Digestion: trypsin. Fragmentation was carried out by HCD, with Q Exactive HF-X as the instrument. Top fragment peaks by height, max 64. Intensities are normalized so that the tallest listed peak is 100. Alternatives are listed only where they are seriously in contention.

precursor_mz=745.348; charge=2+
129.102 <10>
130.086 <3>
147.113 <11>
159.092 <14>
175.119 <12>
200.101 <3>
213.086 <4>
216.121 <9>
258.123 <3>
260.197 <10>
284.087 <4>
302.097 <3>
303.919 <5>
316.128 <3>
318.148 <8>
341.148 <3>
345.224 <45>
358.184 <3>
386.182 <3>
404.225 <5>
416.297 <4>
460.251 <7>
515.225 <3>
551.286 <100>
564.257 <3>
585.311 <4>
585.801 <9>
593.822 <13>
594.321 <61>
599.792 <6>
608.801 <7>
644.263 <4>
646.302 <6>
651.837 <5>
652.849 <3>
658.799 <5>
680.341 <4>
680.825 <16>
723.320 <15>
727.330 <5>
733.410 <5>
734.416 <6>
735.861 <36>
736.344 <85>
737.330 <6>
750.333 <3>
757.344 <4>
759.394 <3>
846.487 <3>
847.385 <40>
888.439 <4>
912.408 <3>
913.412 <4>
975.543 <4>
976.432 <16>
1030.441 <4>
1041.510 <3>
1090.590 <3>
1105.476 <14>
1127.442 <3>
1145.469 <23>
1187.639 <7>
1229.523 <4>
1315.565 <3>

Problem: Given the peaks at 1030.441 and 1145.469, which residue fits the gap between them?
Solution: The spacing comes out at 115.028. That corresponds to aspartate (D), residue mass 115.027.

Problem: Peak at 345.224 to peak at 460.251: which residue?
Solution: Spacing 115.027 -> aspartate (D), residue mass 115.027.

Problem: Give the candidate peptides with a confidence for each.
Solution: ESGN(deam)GRELGEDGLR (99%)

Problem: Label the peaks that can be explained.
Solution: 551.286 y10++; 736.344 precursor-H2O++; 345.224 y3; 1145.469 b11; 680.825 y13++; 175.119 y1; 460.251 y4; 608.801 y11++; 599.792 y11-H2O++; 1030.441 b10; 284.087 int(GED-H2O); 888.439 y8; 1315.565 b13; 759.394 y7; 302.097 int(GED)

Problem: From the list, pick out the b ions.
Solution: b10, b11 and b13.